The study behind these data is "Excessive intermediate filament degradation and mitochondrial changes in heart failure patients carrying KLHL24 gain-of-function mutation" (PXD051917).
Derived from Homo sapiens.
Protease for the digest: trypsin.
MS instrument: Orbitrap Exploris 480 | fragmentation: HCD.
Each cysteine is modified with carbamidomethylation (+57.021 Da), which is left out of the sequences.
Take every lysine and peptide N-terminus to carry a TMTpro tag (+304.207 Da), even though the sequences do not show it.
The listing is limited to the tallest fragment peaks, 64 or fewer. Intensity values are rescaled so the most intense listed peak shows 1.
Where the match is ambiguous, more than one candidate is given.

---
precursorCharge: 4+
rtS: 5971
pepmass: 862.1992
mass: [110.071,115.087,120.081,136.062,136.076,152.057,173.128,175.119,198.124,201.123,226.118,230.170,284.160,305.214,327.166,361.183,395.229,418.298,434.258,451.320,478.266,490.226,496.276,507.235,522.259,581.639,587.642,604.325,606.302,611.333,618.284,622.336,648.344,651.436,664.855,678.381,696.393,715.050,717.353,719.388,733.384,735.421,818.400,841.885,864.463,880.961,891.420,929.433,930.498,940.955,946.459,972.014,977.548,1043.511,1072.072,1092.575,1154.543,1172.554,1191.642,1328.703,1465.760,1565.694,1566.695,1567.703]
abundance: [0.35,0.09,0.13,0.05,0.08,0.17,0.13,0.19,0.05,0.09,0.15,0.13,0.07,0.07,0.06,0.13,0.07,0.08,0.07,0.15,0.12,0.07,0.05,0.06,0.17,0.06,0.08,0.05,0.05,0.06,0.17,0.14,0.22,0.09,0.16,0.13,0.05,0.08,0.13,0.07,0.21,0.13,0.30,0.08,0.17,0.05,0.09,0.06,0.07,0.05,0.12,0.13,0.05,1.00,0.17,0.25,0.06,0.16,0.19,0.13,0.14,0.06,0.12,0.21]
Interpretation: ETSIELDVHHPPTVTLSIEPQTVQEGER, 0.99
Molecular formula: C143[13C]7H242N38[15N]2O52
Theoretical neutral mass: 3444.7697 Da
Error: -0.6 ppm
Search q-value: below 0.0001
Source protein: Kin of IRRE-like protein 1 (KIRREL1, Q96J84)
Organism: Homo sapiens
Peaks accounted for: imm(H) = 110.071 | int(SI-CO) = 173.128 | y1 = 175.119 | int(PQ-CO) = 198.124 | int(SI) = 201.123 | int(PQ) = 226.118 | tag ion = 305.214 | int(PQT) = 327.166 | y3 = 361.183 | int(PPTV) = 395.229 | b1 = 434.258 | y4 = 490.226 | int(PPTVT) = 496.276 | y9^2 = 522.259 | b13^3 = 587.642 | b3-H2O = 604.325 | y5 = 618.284 | b3 = 622.336 | b9^2 = 664.855 | y6 = 717.353 | b10^2 = 733.384 | b4 = 735.421 | y7 = 818.400 | b5 = 864.463 | b13^2 = 880.961 | y8-NH3 = 929.433 | b14^2 = 930.498 | y8 = 946.459 | b15-H2O^2 = 972.014 | b6 = 977.548 | y9 = 1043.511 | b17-H2O^2 = 1072.072 | b7 = 1092.575 | y10-H2O = 1154.543 | y10 = 1172.554 | b8 = 1191.642 | b9 = 1328.703 | b10 = 1465.760